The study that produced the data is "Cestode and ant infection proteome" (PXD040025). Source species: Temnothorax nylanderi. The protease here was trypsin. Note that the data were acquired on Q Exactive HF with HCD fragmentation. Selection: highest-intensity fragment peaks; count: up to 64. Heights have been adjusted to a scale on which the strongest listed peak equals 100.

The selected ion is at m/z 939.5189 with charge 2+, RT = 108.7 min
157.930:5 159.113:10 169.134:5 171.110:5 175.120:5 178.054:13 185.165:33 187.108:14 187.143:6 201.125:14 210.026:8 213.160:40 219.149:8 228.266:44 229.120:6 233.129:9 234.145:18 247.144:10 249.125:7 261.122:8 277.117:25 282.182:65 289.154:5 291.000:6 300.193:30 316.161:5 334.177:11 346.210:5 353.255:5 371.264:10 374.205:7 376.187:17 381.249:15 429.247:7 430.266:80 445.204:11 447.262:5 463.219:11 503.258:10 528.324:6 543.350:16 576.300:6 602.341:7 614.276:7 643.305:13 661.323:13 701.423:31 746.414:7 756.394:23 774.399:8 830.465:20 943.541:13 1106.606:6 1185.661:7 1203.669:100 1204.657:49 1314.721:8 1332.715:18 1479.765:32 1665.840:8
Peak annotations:
y2 +SK: 234.145
y4 +PV: 430.266
y5 +L: 543.350
y7 +GT: 701.423
y8 +E: 830.465
y9 +L: 943.541
y10 +Y: 1106.606
y11 +P: 1203.669
y11²⁺: 602.341
y12 +E: 1332.715
y13 +F: 1479.765
b2 +VL: 213.160
b3 +S: 300.193
y11-H2O: 1185.661
b3-H2O: 282.182
b4-H2O: 381.249
b5-H2O: 528.324
a2: 185.165
int SV-CO: 159.113
int SV: 187.108
int LS: 201.125
int VF-CO: 219.149
int PY-CO: 233.129
int VF: 247.144
int FE-CO: 249.125
int PY: 261.122
int FE: 277.117
int SVF: 334.177
int PYL: 374.205
int VFE: 376.187
int LSVF: 447.262
int SVFE: 463.219
int PYLEGT: 661.323
Call: VLSVFEPYLEGTLPVSK
Estimated probability: 0.99
Also possible: nothing close
Elemental formula: C89H140N18O26
Calculated mass: 1877.0186 Da
Matched intensity: 71%
Backbone bonds with an ion: 12 of 16
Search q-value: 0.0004
Observed mass: 1877.023 Da
Stretches of unproven order: V1-L2, G11-T12, P14-V15, S16-K17